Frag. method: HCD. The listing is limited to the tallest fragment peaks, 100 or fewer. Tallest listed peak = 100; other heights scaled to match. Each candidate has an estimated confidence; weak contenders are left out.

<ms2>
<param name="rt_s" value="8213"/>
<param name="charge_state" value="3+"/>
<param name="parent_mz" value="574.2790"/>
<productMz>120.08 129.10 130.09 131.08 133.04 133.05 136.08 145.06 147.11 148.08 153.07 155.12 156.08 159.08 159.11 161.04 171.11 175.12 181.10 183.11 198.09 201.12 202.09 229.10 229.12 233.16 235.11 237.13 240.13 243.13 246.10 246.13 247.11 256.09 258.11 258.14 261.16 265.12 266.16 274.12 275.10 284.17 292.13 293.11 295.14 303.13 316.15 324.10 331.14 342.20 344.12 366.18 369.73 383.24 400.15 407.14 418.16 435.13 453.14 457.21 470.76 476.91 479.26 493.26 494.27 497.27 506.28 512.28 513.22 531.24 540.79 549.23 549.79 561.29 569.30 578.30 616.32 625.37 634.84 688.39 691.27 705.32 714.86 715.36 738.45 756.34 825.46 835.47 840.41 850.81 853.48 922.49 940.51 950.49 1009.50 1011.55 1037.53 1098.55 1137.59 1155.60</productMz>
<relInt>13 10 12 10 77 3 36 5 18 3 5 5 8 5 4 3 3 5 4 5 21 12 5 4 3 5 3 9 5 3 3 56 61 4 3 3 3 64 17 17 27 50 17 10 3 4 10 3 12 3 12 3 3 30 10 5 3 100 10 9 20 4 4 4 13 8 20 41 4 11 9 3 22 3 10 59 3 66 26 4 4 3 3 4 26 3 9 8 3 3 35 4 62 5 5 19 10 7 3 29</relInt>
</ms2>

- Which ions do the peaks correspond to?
  129.10 y1-H2O
130.09 y1-NH3
131.08 int(SA-CO)
133.04 imm. C(cam)
136.08 imm. Y
145.06 int(GS)
147.11 y1
159.08 int(SA)
171.11 int(LG)
201.12 int(DL-CO)
229.12 int(DL)
237.13 int(VH)
240.13 int(LGS-H2O)
243.13 int(LE)
258.14 int(LGS)
265.12 a2
266.16 y2-H2O
275.10 b2-H2O
284.17 y2
293.11 b2
303.13 int(GSAS)
316.15 int(SDL)
324.10 int(YC[+57.0215])
331.14 int(C[+57.0215]LG)
342.20 int(DLL)
366.18 int(EVH)
369.73 y6²⁺
383.24 y3
435.13 b3-H2O
453.14 b3
470.76 y8²⁺
476.91 y13³⁺
479.26 int(LEVH)
494.27 y4-H2O
497.27 y9-H2O²⁺
506.28 y9²⁺
512.28 y4
540.79 y10-H2O²⁺
549.79 y10²⁺
569.30 y11-H2O²⁺
578.30 y11²⁺
625.37 y5
634.84 y12²⁺
714.86 y13²⁺
715.36 y13²⁺ M+1
738.45 y6
835.47 y7-H2O
853.48 y7
922.49 y8-H2O
940.51 y8
1011.55 y9
1137.59 y11-H2O
1155.60 y11

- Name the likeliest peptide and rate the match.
  - EYC[+57.0215]LGSASDLLEVHK (99%)